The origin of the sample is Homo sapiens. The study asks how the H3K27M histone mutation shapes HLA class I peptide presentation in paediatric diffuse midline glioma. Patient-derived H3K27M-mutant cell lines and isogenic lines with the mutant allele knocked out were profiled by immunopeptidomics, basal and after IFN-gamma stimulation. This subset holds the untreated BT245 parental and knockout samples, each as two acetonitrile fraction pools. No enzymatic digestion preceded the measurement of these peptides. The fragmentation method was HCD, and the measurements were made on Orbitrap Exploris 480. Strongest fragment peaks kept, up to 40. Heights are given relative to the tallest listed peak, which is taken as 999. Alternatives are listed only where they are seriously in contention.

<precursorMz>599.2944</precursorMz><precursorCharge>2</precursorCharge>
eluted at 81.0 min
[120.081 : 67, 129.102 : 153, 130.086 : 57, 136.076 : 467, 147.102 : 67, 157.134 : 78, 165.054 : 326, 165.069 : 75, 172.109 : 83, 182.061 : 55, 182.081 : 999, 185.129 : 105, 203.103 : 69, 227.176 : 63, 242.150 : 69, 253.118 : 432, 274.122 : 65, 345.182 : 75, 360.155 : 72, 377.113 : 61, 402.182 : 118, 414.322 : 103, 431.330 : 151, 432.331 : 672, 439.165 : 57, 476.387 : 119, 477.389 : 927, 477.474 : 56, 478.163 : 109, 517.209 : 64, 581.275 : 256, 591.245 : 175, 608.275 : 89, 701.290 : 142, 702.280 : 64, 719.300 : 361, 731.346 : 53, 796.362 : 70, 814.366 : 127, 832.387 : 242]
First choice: TTDC(+57.02)LQILAY
Probability correct: 85%
Runners-up: TTDC(+57.02)LQLLAY [15%]
Error: -0.4 ppm | Intensity explained: 50% | Neutral mass: 1196.574 Da | Residues whose order the peaks leave open: D3-C4
Fragment assignments for the first candidate:
m/z 182.081: y1
m/z 136.076: immonium Y
m/z 253.118: y2
m/z 719.300: b6
m/z 832.387: b7
m/z 591.245: b5
m/z 701.290: b6-H2O
m/z 402.182: int. C(+57.02)LQ
m/z 478.163: b4
m/z 185.129: int. LA
m/z 157.134: int. LA-CO
m/z 203.103: b2
m/z 242.150: int. LQ
m/z 274.122: int. C(+57.02)L
m/z 702.280: b6-NH3
m/z 517.209: int. DC(+57.02)LQ
m/z 227.176: int. IL
m/z 377.113: int. TDC(+57.02)